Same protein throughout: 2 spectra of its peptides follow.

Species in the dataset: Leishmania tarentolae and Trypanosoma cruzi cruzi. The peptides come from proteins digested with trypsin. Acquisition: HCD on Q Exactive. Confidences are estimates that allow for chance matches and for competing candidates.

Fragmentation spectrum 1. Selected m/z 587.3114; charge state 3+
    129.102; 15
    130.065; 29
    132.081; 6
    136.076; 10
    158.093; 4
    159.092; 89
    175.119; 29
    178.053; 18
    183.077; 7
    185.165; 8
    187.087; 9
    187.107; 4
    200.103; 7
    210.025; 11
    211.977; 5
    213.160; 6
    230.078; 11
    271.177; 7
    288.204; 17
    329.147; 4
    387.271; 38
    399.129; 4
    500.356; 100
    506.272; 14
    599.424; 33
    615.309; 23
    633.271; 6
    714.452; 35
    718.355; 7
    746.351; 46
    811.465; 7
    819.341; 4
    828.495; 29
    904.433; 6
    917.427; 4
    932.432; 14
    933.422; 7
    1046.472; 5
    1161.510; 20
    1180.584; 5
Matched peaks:
500.356	y_4
159.092	immonium W
746.351	b_6
387.271	y_3
714.452	y_6
599.424	y_5
828.495	y_7
175.119	y_1
615.309	b_5
1161.510	b_9
288.204	y_2
932.432	b_7
230.078	internal ND
185.165	internal VL-CO
811.465	y_7-NH3
271.177	y_2-NH3
718.355	a_6
904.433	a_7
213.160	internal VL
1046.472	b_8
329.147	internal NDV
158.093	y_1-NH3
Ranking:
1. ISREEMWNDVLVLR | very high, 99%

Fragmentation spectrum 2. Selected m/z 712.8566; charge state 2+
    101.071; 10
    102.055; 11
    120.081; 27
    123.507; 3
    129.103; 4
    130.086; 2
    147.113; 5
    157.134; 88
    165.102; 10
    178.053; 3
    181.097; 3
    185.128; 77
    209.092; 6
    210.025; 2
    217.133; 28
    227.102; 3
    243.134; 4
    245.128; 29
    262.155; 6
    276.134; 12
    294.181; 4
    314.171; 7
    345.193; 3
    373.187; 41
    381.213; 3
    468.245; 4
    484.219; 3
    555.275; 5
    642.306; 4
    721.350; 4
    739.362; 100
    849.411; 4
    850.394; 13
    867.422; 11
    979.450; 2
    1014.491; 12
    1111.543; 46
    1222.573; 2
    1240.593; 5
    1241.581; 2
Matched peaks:
739.362	y_7
157.134	a_2
185.128	b_2
1111.543	y_10
373.187	internal PFQ
245.128	internal PF
217.133	internal PF-CO
120.081	immonium F
850.394	y_8-NH3
276.134	internal FQ
1014.491	y_9
867.422	y_8
102.055	immonium E
101.071	immonium Q
314.171	b_3
209.092	internal EP-H2O
147.113	y_1
555.275	y_5
1240.593	y_11
721.350	y_7-H2O
129.103	y_1-H2O
642.306	y_6
468.245	y_4
849.411	y_8-H2O
294.181	y_2
243.134	internal LE
381.213	y_3
227.102	internal EP
1222.573	y_11-H2O
130.086	y_1-NH3
Ranking:
1. ALEPFQPSSSSFK | very high, 99%

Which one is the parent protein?
Methyltransferase domain-containing protein (LtaPh_3402200, A0A640KX16, Leishmania tarentolae).

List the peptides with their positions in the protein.
ALEPFQPSSSSFK (635-647), ISREEMWNDVLVLR (998-1011).

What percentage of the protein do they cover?
2% of the sequence (27 out of 1197 residues).